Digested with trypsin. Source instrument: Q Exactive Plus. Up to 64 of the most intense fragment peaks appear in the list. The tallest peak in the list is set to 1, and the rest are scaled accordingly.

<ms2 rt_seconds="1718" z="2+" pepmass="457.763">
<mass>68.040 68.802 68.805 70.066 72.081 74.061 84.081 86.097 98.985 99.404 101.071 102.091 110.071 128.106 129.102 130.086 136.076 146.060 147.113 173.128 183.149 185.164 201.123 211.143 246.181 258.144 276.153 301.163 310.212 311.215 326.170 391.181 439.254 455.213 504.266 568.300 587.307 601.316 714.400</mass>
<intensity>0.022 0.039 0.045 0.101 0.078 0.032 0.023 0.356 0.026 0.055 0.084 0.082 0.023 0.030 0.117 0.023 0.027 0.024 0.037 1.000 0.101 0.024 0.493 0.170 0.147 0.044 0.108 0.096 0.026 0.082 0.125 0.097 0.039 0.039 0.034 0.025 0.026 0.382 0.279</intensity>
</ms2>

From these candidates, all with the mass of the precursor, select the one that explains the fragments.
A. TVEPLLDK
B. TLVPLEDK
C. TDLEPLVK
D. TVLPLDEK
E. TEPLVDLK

The answer is D, TVLPLDEK.

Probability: 99%
Fragment matches: a_2 = 173.128, b_2 = 201.123, y_5 = 601.316, L/I immonium = 86.097, y_6 = 714.400, int. LP = 211.143, int. PLD = 326.170, y_1-H2O = 129.102, y_2 = 276.153, P immonium = 70.066, int. LP-CO = 183.149, y_3 = 391.181, y_5²⁺ = 301.163, V immonium = 72.081, y_2-H2O = 258.144, int. LPLD = 439.254, int. PLDE = 455.213, y_1 = 147.113, y_4 = 504.266, a_1 = 74.061, int. VLP = 310.212, K-NH3 immonium = 84.081, y_1-NH3 = 130.086